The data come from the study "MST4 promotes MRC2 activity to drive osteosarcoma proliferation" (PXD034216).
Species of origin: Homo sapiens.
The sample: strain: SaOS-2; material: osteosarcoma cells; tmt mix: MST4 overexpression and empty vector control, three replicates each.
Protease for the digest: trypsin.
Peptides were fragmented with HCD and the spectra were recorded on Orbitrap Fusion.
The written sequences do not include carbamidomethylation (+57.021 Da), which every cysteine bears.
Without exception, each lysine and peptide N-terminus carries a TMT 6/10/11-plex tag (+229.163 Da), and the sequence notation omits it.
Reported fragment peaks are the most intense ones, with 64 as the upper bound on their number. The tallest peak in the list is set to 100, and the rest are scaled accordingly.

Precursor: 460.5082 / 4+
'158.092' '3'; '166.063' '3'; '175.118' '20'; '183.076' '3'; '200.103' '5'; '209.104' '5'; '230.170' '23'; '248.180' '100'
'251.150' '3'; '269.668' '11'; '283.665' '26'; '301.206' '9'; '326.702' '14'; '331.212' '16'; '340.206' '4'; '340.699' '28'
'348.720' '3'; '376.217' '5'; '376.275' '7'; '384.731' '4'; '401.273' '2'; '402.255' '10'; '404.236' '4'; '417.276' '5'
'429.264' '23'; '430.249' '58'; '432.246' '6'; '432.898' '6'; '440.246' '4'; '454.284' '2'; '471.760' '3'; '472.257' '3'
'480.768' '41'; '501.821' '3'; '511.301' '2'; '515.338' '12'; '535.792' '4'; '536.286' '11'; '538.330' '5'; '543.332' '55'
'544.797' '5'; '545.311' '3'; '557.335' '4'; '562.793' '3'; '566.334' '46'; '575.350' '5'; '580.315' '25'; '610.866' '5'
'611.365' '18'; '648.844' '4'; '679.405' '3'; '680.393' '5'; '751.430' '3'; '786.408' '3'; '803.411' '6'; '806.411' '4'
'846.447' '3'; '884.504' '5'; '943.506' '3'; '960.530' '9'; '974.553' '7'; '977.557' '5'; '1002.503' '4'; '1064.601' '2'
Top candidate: AEIHAQPSDKER
Estimated confidence: 0.99
Monoisotopic mass: 1838.0052 Da
Precursor neutral mass: 1838.004 Da
Explained peaks:
'158.092' '3' (y1-17); '166.063' '3' (unassigned); '175.118' '20' (y1); '183.076' '3' (unassigned); '200.103' '5' (AQ internal); '209.104' '5' (HA internal); '230.170' '23' (tag ion); '248.180' '100' (unassigned)
'251.150' '3' (IH internal); '269.668' '11' (unassigned); '283.665' '26' (unassigned); '301.206' '9' (b1); '326.702' '14' (unassigned); '331.212' '16' (y3^2); '340.206' '4' (unassigned); '340.699' '28' (b4^2)
'348.720' '3' (unassigned); '376.217' '5' (b5^2); '376.275' '7' (unassigned); '384.731' '4' (unassigned); '401.273' '2' (unassigned); '402.255' '10' (a2); '404.236' '4' (unassigned); '417.276' '5' (unassigned)
'429.264' '23' (unassigned); '430.249' '58' (b2); '432.246' '6' (y5^2); '432.898' '6' (y9^3); '440.246' '4' (b6^2); '454.284' '2' (unassigned); '471.760' '3' (y6-18^2); '472.257' '3' (y6-17^2)
'480.768' '41' (y6^2); '501.821' '3' (unassigned); '511.301' '2' (unassigned); '515.338' '12' (a3); '535.792' '4' (y7-18^2); '536.286' '11' (y7-17^2); '538.330' '5' (unassigned); '543.332' '55' (b3)
'544.797' '5' (y7^2); '545.311' '3' (unassigned); '557.335' '4' (unassigned); '562.793' '3' (unassigned); '566.334' '46' (unassigned); '575.350' '5' (unassigned); '580.315' '25' (y8^2); '610.866' '5' (unassigned)
'611.365' '18' (unassigned); '648.844' '4' (y9^2); '679.405' '3' (unassigned); '680.393' '5' (b4); '751.430' '3' (b5); '786.408' '3' (unassigned); '803.411' '6' (unassigned); '806.411' '4' (unassigned)
'846.447' '3' (y5-17); '884.504' '5' (unassigned); '943.506' '3' (y6-17); '960.530' '9' (y6); '974.553' '7' (unassigned); '977.557' '5' (unassigned); '1002.503' '4' (unassigned); '1064.601' '2' (unassigned)